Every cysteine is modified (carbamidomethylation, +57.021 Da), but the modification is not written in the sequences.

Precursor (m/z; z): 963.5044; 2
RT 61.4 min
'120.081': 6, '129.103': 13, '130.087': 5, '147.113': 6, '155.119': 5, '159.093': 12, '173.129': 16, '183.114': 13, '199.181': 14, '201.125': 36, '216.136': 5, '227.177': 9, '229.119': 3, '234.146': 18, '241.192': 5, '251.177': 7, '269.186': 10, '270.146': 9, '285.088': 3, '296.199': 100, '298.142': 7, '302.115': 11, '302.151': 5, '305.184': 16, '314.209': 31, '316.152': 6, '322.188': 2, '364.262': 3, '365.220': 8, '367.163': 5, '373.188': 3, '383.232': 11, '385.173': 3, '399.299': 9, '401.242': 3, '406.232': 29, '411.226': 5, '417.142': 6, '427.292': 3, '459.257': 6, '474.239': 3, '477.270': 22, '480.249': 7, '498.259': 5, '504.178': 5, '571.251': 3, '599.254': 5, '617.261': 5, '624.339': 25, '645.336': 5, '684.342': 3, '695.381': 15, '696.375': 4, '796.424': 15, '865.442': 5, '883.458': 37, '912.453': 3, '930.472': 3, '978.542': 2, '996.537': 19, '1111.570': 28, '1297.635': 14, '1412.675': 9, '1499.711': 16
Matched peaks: 147.11 is y1 +K, 234.15 is y2 +S, 305.18 is y3 +A, 406.23 is y4 +T, 477.27 is y5 +A, 624.34 is y6 +F, 695.38 is y7 +A, 796.42 is y8 +T, 883.46 is y9 +S, 996.54 is y10 +L, 1111.57 is y11 +D, 1412.68 is y13 +DW, 1499.71 is y14 +S, 201.13 is b2 +LS, 314.21 is b3 +L, 427.29 is b4 +L, 930.47 is b8, 129.10 is y1-H2O, 130.09 is y1-NH3, 216.14 is y2-H2O, 459.26 is y5-H2O, 865.44 is y9-H2O, 183.11 is b2-H2O, 296.20 is b3-H2O, 912.45 is b8-H2O, 173.13 is a2, 399.30 is a4, 199.18 is int LL-CO, 227.18 is int LL, 229.12 is int DL, 298.14 is int LSD-H2O, 302.12 is int DW, 316.15 is int LSD, 401.24 is int SLLS, 417.14 is int DWD, 504.18 is int SDWD, 120.08 is F immonium, 159.09 is W immonium
Sequences that fit:
  LSLLSDWDLSTAFATASK 99%
PTMs: none
Molecular formula: C87H136N20O29
Precursor mass error: +8.3 ppm
Intensity explained: 81%
Bond coverage: 15 of 17
From protein: TBC1 domain family member 25 (TBC1D25, Q3MII6)
Protein positions: 98-115
Neutral mass: 1924.994 Da

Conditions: Sample origin: Homo sapiens. Ion dissociation was performed by HCD.